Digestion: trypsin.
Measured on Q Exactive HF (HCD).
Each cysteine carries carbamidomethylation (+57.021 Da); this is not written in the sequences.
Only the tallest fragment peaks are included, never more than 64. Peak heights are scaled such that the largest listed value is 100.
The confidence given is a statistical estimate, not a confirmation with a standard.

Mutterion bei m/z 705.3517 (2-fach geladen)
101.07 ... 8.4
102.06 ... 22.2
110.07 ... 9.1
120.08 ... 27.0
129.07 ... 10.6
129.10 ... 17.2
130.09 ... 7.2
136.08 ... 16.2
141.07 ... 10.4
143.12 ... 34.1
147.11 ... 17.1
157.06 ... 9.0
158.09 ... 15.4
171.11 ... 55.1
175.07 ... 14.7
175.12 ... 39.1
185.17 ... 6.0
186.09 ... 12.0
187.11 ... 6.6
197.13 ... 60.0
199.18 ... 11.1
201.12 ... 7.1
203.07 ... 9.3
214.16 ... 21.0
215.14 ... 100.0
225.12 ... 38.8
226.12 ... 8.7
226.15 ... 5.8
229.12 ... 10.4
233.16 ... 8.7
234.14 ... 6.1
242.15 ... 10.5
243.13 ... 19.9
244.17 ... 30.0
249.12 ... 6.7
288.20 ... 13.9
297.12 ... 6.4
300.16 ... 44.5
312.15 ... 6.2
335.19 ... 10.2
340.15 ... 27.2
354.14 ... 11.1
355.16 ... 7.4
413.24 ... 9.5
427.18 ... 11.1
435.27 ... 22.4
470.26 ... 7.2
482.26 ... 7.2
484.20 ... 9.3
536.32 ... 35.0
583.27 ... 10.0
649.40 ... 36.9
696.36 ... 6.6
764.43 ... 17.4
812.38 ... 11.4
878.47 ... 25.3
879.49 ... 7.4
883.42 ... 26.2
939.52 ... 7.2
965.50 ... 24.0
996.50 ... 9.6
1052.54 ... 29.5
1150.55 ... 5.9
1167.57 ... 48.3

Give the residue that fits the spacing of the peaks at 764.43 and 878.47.
It works out to 114.04, which fits asparagine (N) (residue mass 114.04).

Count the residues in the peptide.
Residue count: 12.

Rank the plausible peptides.
ELDSSNDLTFLR
Estimated confidence: high, 99%
Runners-up: n/a

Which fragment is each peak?
* 102.06 = a1
* 120.08 = F immonium
* 157.06 = int. SS-H2O
* 158.09 = y1-NH3
* 175.07 = int. SS
* 175.12 = y1
* 201.12 = int. LD-CO
* 203.07 = int. DS
* 215.14 = a2
* 225.12 = b2-H2O
* 229.12 = int. LD
* 243.13 = b2
* 249.12 = int. TF
* 288.20 = y2
* 340.15 = b3-H2O
* 427.18 = b4-H2O
* 435.27 = y3
* 536.32 = y4
* 649.40 = y5
* 764.43 = y6
* 878.47 = y7
* 965.50 = y8
* 1052.54 = y9
* 1167.57 = y10
Probable second peptide in the scan: GLELIASENFTSK (2+), giving y1 147.11, b2 171.11, y2 234.14, b3 300.16, y3 335.19, b4 413.24, y4 482.26, y7 812.38, y8 883.42, y9 996.50